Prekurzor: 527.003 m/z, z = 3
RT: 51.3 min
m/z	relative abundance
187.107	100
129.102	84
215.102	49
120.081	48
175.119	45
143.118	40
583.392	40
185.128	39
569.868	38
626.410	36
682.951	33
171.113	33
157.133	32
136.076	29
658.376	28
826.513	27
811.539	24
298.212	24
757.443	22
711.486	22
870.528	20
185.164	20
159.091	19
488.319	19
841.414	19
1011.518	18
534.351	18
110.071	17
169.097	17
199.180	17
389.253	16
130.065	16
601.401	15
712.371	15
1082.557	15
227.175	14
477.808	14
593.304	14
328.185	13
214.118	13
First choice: DVLLALKDKPVIVR
P(correct): 99%
Fragment assignments:
m/z 175.119: y1
m/z 583.392: y5
m/z 711.486: y6
m/z 826.513: y7
m/z 477.808: y8++
m/z 534.351: y9++
m/z 569.868: y10++
m/z 626.410: y11++
m/z 682.951: y12++
m/z 215.102: b2
m/z 328.185: b3
m/z 187.107: a2
Another precursor seems to contribute: IALVDSPLVK, 2+, precursor 527.83. Ions: b2 185.128, b3 298.212, y6 658.376, y7 757.443, y8 870.528

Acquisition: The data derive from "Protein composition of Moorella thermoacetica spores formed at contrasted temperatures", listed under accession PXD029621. The sample analysed here came from Moorella thermoacetica ATCC 39073. Conditions of this sample: strain: ATCC 39073; material: spores; treatment: sporulation at 55 °C; medium: meat liver agar; extract: total spore protein extract. Digested with trypsin. Instrument: Exactive Plus; fragmentation: HCD.